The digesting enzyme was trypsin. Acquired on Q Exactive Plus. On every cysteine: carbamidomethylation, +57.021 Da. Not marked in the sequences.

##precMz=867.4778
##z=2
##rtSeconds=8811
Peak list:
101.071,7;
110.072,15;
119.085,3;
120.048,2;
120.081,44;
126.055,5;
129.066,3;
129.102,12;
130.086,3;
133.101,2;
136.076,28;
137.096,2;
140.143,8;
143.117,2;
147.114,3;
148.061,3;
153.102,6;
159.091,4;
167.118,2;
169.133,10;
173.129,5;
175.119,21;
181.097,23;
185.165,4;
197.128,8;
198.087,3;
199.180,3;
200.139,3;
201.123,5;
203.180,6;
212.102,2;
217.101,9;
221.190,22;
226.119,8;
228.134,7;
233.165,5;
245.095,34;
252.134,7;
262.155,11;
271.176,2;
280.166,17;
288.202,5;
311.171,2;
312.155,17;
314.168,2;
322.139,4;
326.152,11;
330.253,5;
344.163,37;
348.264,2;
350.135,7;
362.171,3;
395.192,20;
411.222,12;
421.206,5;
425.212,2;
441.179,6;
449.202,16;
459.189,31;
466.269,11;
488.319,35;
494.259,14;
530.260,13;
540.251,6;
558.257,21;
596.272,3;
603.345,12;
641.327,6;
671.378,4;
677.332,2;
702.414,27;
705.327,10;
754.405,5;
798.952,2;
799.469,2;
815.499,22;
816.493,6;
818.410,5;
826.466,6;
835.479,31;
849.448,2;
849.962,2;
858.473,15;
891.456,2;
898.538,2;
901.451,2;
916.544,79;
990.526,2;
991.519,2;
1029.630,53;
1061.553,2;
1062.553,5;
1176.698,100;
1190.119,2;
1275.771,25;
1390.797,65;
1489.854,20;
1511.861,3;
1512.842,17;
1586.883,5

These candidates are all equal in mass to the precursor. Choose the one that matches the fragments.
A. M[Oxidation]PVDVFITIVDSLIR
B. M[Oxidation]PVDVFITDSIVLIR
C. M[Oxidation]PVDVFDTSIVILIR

A
Matched b and y fragment ions: 18 for A, 15 for B and 12 for C.

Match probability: 99%
Interpreted peaks: 1176.698 (y10), 916.544 (y8), 1390.797 (y12), 1029.630 (y9), 120.081 (immonium F), 344.163 (b3), 488.319 (y4), 245.095 (b2), 459.189 (b4), 835.479 (precursor-CH4SO 2+), 702.414 (y6), 1275.771 (y11), 181.097 (b2-CH4SO), 815.499 (y7), 558.257 (b5), 175.119 (y1), 395.192 (b4-CH4SO), 1489.854 (y13), 280.166 (b3-CH4SO), 312.155 (int(PVD)), 858.473 (precursor-H2O 2+), 494.259 (b5-CH4SO), 530.260 (a5), 411.222 (int(PVDV)), 603.345 (y5), 326.152 (b3-H2O), 169.133 (int(PV-CO)), 705.327 (b6), 217.101 (a2), 197.128 (int(PV)), 641.327 (b6-CH4SO), 441.179 (b4-H2O), 540.251 (b5-H2O), 173.129 (int(SL-CO)), 288.202 (y2), 201.123 (int(SL)), 818.410 (b7), 671.378 (int(PVDVFI)), 362.171 (int(DVF)), 120.048 (a1), 271.176 (y2-NH3), 314.168 (int(VDV)), 677.332 (a6), 898.538 (y8-H2O), 901.451 (b8-H2O)